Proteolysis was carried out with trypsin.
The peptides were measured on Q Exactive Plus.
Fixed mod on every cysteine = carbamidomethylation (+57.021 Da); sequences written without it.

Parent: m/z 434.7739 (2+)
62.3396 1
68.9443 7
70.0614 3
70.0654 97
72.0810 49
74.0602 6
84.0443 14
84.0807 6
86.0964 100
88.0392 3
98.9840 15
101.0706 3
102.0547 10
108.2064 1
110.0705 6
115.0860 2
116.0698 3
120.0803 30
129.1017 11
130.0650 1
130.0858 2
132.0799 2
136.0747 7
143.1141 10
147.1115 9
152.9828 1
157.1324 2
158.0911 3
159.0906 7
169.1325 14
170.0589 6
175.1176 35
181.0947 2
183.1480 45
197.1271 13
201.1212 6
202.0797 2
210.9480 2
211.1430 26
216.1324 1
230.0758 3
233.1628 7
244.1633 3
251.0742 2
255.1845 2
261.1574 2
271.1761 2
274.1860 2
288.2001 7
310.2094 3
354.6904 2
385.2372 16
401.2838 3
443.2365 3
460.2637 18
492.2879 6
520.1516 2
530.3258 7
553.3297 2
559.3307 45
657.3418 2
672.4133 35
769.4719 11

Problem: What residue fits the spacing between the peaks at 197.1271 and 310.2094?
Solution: A gap of 113.0823 fits leucine or isoleucine (L/I), residue mass 113.0841.

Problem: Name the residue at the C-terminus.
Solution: R (arginine).

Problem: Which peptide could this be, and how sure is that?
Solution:
* VPLVWVR: very strong, 99%

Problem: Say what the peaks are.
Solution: 70.07 = immonium P | 72.08 = immonium V | 86.10 = immonium L/I | 158.09 = y1-NH3 | 159.09 = immonium W | 169.13 = a2 | 175.12 = y1 | 183.15 = int PL-CO | 197.13 = b2 | 211.14 = int PL | 274.19 = y2 | 310.21 = b3 | 385.24 = y6²⁺ | 443.24 = y3-NH3 | 460.26 = y3 | 559.33 = y4 | 672.41 = y5 | 769.47 = y6

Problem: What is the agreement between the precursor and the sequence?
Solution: Using the theoretical m/z of 434.7738, one obtains an error of +0.2 ppm.

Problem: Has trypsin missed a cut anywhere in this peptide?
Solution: No.

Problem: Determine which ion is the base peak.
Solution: That peak, m/z 86.0964, is immonium L/I: the immonium ion of leucine or isoleucine.